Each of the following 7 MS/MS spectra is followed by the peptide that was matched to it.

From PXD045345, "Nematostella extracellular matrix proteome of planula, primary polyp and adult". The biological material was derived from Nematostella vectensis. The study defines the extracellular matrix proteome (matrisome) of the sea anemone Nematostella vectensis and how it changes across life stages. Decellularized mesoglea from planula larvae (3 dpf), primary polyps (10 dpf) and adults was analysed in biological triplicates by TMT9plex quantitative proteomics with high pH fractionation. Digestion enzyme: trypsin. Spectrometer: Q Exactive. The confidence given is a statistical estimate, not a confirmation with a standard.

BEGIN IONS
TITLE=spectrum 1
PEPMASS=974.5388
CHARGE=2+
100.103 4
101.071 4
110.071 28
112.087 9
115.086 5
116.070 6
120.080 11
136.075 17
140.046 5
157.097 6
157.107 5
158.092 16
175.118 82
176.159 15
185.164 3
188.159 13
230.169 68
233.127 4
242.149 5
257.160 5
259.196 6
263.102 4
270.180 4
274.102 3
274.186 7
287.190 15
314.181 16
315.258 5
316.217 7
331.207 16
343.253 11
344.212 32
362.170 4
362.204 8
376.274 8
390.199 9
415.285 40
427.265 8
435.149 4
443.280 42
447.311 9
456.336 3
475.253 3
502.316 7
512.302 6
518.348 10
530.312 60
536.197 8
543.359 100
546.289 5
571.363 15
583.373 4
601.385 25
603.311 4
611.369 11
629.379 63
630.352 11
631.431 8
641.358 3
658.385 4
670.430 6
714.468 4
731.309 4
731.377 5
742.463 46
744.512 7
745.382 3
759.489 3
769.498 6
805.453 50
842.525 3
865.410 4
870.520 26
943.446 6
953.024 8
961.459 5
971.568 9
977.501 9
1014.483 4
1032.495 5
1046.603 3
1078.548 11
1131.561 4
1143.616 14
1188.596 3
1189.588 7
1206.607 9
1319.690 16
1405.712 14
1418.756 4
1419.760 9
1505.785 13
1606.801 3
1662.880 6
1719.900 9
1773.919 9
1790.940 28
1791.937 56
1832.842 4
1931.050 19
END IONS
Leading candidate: [TMT6plex]-GGVSVIQTGDFDVIGVR
Confidence in the match: secure, 99%
Molecular formula: C83[13C]4H143N22[15N]O27
Theoretical neutral mass: 1947.0628 Da
Mass error: +0.1 ppm
Protein: Calx-beta domain-containing protein (NEMVEDRAFT_v1g239709, A7RP49)
Residues the ladder does not order: G9-D10, V13-I14
Interpreted peaks: 101.071 imm Q | 112.087 imm R-NH3 | 120.080 imm F | 157.097 int. GV | 157.107 y1-H2O | 158.092 y1-NH3 | 175.118 y1 | 230.169 cleaved tag | 242.149 int. IQ | 257.160 y2-NH3 | 259.196 a1 | 263.102 int. DF | 270.180 int. VIG | 274.102 int. TGD | 274.186 y2 | 287.190 b1 | 314.181 y3-NH3 | 316.217 a2 | 331.207 y3 | 344.212 b2 | 362.170 int. FDV | 415.285 a3 | 427.265 y4-NH3 | 435.149 int. GDFD | 443.280 b3 | 475.253 int. FDVI | 502.316 a4 | 512.302 b4-H2O | 530.312 b4 | 543.359 y5 | 601.385 a5 | 611.369 b5-H2O | 629.379 b5 | 641.358 y6-NH3 | 658.385 y6 | 714.468 a6 | 742.463 b6 | 805.453 y7 | 842.525 a7 | 870.520 b7 | 971.568 b8 | 977.501 y9 | 1078.548 y10 | 1143.616 b10 | 1188.596 y11-H2O | 1189.588 y11-NH3 | 1206.607 y11 | 1319.690 y12 | 1405.712 b12 | 1418.756 y13 | 1505.785 y14

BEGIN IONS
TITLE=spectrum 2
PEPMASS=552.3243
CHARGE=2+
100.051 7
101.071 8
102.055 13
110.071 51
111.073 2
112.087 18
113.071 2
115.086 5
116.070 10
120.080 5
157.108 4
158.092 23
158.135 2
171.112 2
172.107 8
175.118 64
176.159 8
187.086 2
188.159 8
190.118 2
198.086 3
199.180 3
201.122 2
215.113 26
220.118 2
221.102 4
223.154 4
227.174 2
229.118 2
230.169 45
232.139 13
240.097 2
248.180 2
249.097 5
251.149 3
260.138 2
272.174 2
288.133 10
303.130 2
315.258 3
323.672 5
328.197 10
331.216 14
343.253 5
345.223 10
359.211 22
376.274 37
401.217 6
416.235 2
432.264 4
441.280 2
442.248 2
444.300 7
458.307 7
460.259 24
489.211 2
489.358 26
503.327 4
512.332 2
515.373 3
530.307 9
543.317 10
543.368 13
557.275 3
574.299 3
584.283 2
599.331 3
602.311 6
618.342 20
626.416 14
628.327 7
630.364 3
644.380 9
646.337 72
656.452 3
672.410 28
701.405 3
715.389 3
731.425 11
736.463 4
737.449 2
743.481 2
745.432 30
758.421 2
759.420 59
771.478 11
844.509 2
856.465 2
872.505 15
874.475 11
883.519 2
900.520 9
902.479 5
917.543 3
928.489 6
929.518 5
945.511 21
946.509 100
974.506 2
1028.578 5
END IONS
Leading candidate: [TMT6plex]-ETWIIGR
Confidence in the match: secure, 99%
Molecular formula: C48[13C]4H83N12[15N]O13
Theoretical neutral mass: 1102.6338 Da
Mass error: +0.2 ppm
Protein: Aminopeptidase (NEMVEDRAFT_v1g179195, A7RL33)
Residues the ladder does not order: none
Interpreted peaks: 102.055 imm E | 112.087 imm R-NH3 | 157.108 y1-H2O | 158.092 y1-NH3 | 171.112 int. IG | 175.118 y1 | 199.180 int. II-CO | 215.113 y2-NH3 | 227.174 int. II | 230.169 cleaved tag | 232.139 y2 | 260.138 int. TW-CO | 288.133 int. TW | 328.197 y3-NH3 | 331.216 a1 | 345.223 y3 | 359.211 b1 | 401.217 int. TWI | 432.264 a2 | 441.280 y4-NH3 | 442.248 b2-H2O | 458.307 y4 | 460.259 b2 | 543.317 prec-H2O++ | 618.342 a3 | 628.327 b3-H2O | 644.380 y5 | 646.337 b3 | 731.425 a4 | 745.432 y6 | 759.420 b4 | 844.509 a5 | 872.505 b5 | 929.518 b6

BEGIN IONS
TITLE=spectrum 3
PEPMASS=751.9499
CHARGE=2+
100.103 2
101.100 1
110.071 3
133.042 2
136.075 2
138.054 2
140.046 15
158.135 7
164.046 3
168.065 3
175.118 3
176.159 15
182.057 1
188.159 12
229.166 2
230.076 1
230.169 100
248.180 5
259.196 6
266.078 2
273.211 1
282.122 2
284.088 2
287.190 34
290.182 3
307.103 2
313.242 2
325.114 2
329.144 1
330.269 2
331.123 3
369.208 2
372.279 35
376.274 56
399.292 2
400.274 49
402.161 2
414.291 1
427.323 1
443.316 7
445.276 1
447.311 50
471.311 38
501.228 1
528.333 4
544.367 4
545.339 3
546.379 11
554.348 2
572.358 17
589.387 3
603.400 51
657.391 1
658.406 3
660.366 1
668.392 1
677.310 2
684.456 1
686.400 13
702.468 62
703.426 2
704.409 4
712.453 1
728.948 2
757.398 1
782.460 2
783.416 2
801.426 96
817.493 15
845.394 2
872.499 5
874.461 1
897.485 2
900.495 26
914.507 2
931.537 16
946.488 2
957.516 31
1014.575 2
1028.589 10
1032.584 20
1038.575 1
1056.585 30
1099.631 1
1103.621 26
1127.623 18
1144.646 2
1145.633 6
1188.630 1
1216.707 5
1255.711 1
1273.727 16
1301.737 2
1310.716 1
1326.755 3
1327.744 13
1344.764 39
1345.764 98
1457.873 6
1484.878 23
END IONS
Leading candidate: [TMT6plex]-GIATNDVGVAK[TMT6plex]
Confidence in the match: secure, 99%
Molecular formula: C60[13C]8H117N15[15N]2O20
Theoretical neutral mass: 1501.8870 Da
Mass error: -1.2 ppm
Protein: Electron transfer flavoprotein-ubiquinone oxidoreductase (NEMVEDRAFT_v1g228390, A7RNA5)
Residues the ladder does not order: none
Interpreted peaks: 230.076 int. ND | 230.169 cleaved tag | 259.196 a1 | 287.190 b1 | 329.144 int. NDV | 331.123 int. TND | 372.279 a2 | 376.274 y1 | 400.274 b2 | 402.161 int. ATND | 443.316 a3 | 447.311 y2 | 471.311 b3 | 544.367 a4 | 546.379 y3 | 554.348 b4-H2O | 572.358 b4 | 603.400 y4 | 658.406 a5 | 668.392 b5-H2O | 686.400 b5 | 702.468 y5 | 783.416 b6-H2O | 801.426 b6 | 817.493 y6 | 872.499 a7 | 900.495 b7 | 914.507 y7-NH3 | 931.537 y7 | 957.516 b8 | 1014.575 y8-H2O | 1028.589 a9 | 1032.584 y8 | 1038.575 b9-H2O | 1056.585 b9 | 1099.631 a10 | 1103.621 y9 | 1127.623 b10 | 1216.707 y10

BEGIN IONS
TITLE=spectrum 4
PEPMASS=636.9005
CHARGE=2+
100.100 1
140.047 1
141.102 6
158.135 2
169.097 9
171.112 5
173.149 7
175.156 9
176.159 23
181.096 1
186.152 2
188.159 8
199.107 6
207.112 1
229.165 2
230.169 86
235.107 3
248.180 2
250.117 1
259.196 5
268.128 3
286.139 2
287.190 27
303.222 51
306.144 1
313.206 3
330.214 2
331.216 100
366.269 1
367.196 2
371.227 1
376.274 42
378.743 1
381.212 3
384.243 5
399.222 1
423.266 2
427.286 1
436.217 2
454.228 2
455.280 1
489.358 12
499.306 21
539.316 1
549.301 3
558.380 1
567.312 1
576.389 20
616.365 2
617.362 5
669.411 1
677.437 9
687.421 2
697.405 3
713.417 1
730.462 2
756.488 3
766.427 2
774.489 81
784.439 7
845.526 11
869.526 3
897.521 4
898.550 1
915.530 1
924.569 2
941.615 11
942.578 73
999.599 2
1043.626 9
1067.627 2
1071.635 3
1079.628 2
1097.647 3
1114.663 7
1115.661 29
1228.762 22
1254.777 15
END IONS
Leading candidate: [TMT6plex]-TPAPTSIK[TMT6plex]
Confidence in the match: secure, 99%
Molecular formula: C52[13C]8H103N11[15N]2O16
Theoretical neutral mass: 1271.7855 Da
Mass error: +0.8 ppm
Protein: Dolichyl-diphosphooligosaccharide--protein glycosyltransferase subunit 1 (NEMVEDRAFT_v1g241029, A7RVR9)
Residues the ladder does not order: none
Interpreted peaks: 141.102 int. PA-CO | 169.097 int. PA | 171.112 int. PT-CO | 181.096 int. PT-H2O | 199.107 int. PT | 230.169 cleaved tag | 268.128 int. PTS-H2O | 286.139 int. PTS | 303.222 a1 | 330.214 y4-H2O++ | 331.216 b1 | 367.196 int. PAPT | 376.274 y1 | 378.743 y5-H2O++ | 399.222 int. PTSI | 423.266 y6++ | 454.228 int. PAPTS | 489.358 y2 | 499.306 b3 | 558.380 y3-H2O | 567.312 int. PAPTSI | 576.389 y3 | 669.411 a5 | 677.437 y4 | 697.405 b5 | 766.427 b6-H2O | 774.489 y5 | 784.439 b6 | 845.526 y6 | 869.526 a7 | 897.521 b7 | 924.569 y7-H2O | 942.578 y7

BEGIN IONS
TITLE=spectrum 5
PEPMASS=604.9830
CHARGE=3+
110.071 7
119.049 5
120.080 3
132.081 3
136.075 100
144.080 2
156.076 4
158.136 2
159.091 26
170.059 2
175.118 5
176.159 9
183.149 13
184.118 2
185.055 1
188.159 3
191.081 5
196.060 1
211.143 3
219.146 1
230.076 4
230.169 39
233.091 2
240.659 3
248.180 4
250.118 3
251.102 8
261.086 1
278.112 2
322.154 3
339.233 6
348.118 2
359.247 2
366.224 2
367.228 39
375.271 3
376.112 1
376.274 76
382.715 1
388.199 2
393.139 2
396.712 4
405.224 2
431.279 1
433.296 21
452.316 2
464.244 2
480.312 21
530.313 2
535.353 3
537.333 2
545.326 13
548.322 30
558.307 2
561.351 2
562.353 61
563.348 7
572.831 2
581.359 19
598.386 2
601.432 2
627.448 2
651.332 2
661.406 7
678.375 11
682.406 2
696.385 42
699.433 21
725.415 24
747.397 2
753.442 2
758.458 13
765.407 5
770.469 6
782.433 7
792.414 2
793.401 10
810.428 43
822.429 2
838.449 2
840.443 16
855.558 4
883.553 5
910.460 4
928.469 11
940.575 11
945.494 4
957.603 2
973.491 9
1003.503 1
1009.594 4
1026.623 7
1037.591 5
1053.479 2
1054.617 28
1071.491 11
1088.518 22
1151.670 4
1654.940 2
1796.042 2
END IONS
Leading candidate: [TMT6plex]-HLTDNYDYWK[TMT6plex]
Confidence in the match: secure, 99%
Molecular formula: C79[13C]8H123N17[15N]2O23
Theoretical neutral mass: 1811.9248 Da
Mass error: +1.3 ppm
Protein: Phosphodiesterase (NEMVEDRAFT_v1g134535, A7SVX8)
Residues the ladder does not order: none
Interpreted peaks: 110.071 imm H | 136.075 imm Y | 159.091 imm W | 184.118 b1++ | 230.076 int. DN | 230.169 cleaved tag | 240.659 b2++ | 250.118 int. NY-CO | 278.112 int. NY | 339.233 a1 | 359.247 y1-NH3 | 367.228 b1 | 376.274 y1 | 393.139 int. DNY | 396.712 b5-H2O++ | 452.316 a2 | 480.312 b2 | 545.326 y2-NH3 | 562.353 y2 | 563.348 b3-H2O | 581.359 b3 | 678.375 b4-H2O | 696.385 b4 | 725.415 y3 | 782.433 a5 | 792.414 b5-H2O | 793.401 b5-NH3 | 810.428 b5 | 822.429 y4-H2O | 840.443 y4 | 945.494 a6 | 973.491 b6 | 1003.503 y5 | 1071.491 b7-NH3 | 1088.518 b7

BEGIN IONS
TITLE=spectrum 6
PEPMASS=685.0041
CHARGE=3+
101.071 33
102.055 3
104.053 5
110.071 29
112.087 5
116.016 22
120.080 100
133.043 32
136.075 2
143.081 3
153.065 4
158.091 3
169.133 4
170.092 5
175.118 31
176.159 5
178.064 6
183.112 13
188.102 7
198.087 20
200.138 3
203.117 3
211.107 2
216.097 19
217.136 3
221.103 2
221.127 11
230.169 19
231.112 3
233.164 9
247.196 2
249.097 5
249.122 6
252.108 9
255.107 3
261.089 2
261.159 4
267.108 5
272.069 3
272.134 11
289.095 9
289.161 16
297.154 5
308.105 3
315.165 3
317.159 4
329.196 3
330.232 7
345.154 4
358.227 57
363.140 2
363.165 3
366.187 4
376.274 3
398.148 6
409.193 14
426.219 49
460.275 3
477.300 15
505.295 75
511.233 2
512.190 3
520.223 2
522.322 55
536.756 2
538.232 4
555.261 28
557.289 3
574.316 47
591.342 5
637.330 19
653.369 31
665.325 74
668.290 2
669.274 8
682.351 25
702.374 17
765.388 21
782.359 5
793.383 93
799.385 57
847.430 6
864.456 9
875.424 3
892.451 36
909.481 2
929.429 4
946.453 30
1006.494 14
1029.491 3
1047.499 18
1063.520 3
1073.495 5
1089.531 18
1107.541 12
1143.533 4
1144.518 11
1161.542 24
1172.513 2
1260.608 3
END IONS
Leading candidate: [TMT6plex]-QFC[Carbamidomethyl]QVNTFIMEHNR
Confidence in the match: secure, 99%
Molecular formula: C86[13C]4H138N25[15N]O25S2
Theoretical neutral mass: 2051.9872 Da
Mass error: +1.6 ppm
Protein: Leucine-rich repeat protein soc-2 homolog (v1g189306, A7SFP1)
Residues the ladder does not order: I9-M10
Interpreted peaks: 101.071 imm Q | 102.055 imm E | 104.053 imm M | 110.071 imm H | 112.087 imm R-NH3 | 120.080 imm F | 133.043 imm C(cam) | 158.091 y1-NH3 | 175.118 y1 | 188.102 int. NT-CO | 198.087 int. NT-H2O | 216.097 int. NT | 221.127 int. TF-CO | 230.169 cleaved tag | 231.112 int. TF-H2O | 233.164 int. FI-CO | 249.097 int. EH-H2O | 249.122 int. TF | 252.108 int. HN | 261.089 int. ME | 261.159 int. FI | 267.108 int. EH | 272.134 y2-NH3 | 289.095 int. C[Carbamidomethyl]Q | 289.161 y2 | 297.154 int. VNT-H2O | 308.105 int. FC[Carbamidomethyl] | 315.165 int. VNT | 330.232 a1 | 345.154 int. NTF-H2O | 358.227 b1 | 363.165 int. NTF | 398.148 int. MEH | 409.193 y3-NH3 | 426.219 y3 | 477.300 a2 | 505.295 b2 | 511.233 int. IMEH | 512.190 int. MEHN | 538.232 y4-NH3 | 555.261 y4 | 637.330 a3 | 665.325 b3 | 668.290 y5-H2O | 669.274 y5-NH3 | 765.388 a4 | 782.359 y6-NH3 | 793.383 b4 | 799.385 y6 | 864.456 a5 | 875.424 b5-NH3 | 892.451 b5 | 929.429 y7-NH3 | 946.453 y7 | 1006.494 b6 | 1029.491 y8-H2O | 1047.499 y8 | 1089.531 b7-H2O | 1107.541 b7 | 1143.533 y9-H2O | 1144.518 y9-NH3 | 1161.542 y9 | 1260.608 y10

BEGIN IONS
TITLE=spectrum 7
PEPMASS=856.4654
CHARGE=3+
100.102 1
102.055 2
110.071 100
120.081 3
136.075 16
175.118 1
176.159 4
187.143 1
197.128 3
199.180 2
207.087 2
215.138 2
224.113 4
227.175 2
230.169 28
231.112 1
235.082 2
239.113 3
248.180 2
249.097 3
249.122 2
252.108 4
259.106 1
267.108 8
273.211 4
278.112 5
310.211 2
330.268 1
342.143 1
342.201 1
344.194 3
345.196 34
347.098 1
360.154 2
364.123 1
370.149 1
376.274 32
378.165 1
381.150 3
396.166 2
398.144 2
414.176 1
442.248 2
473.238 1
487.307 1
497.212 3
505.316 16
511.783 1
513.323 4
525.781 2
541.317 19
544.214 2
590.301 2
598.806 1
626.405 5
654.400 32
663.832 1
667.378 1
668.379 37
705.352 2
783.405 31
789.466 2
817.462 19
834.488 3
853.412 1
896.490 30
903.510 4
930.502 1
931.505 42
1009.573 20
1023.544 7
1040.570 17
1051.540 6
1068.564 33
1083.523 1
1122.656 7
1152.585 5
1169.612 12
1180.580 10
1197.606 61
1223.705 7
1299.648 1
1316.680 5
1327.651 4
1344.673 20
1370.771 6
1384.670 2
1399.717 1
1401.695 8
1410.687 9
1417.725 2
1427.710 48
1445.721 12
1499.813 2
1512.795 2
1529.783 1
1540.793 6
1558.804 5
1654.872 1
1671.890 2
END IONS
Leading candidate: [TMT6plex]-DPVIYNHEFTLLLDYEK[TMT6plex]
Confidence in the match: secure, 99%
Molecular formula: C115[13C]8H185N23[15N]2O34
Theoretical neutral mass: 2566.3725 Da
Mass error: +0.7 ppm
Protein: Dystroglycan 1 (NEMVEDRAFT_v1g244701, A7SEJ5)
Residues the ladder does not order: none
Interpreted peaks: 102.055 imm E | 110.071 imm H | 120.081 imm F | 136.075 imm Y | 187.143 int. TL-CO | 197.128 int. PV | 199.180 int. LL-CO | 215.138 int. TL | 224.113 int. NH-CO | 227.175 int. LL | 230.169 cleaved tag | 231.112 int. FT-H2O | 239.113 int. HE-CO | 249.097 int. HE-H2O | 249.122 int. FT | 252.108 int. NH | 267.108 int. HE | 278.112 int. YN | 310.211 int. PVI | 342.201 int. LLD | 345.196 b1 | 360.154 int. EFT-H2O | 376.274 y1 | 378.165 int. EFT | 381.150 int. NHE | 396.166 int. HEF-H2O | 414.176 int. HEF | 442.248 b2 | 487.307 y2-H2O | 505.316 y2 | 513.323 a3 | 525.781 b7-H2O++ | 541.317 b3 | 544.214 int. YNHE | 590.301 b8-H2O++ | 626.405 a4 | 654.400 b4 | 663.832 b9-H2O++ | 668.379 y3 | 783.405 y4 | 789.466 a5 | 817.462 b5 | 896.490 y5 | 903.510 a6 | 931.505 b6 | 1009.573 y6 | 1040.570 a7 | 1051.540 b7-NH3 | 1068.564 b7 | 1122.656 y7 | 1169.612 a8 | 1180.580 b8-NH3 | 1197.606 b8 | 1223.705 y8 | 1316.680 a9 | 1327.651 b9-NH3 | 1344.673 b9 | 1370.771 y9 | 1417.725 a10 | 1427.710 b10-H2O | 1445.721 b10 | 1499.813 y10 | 1540.793 b11-H2O | 1558.804 b11 | 1654.872 b12-NH3 | 1671.890 b12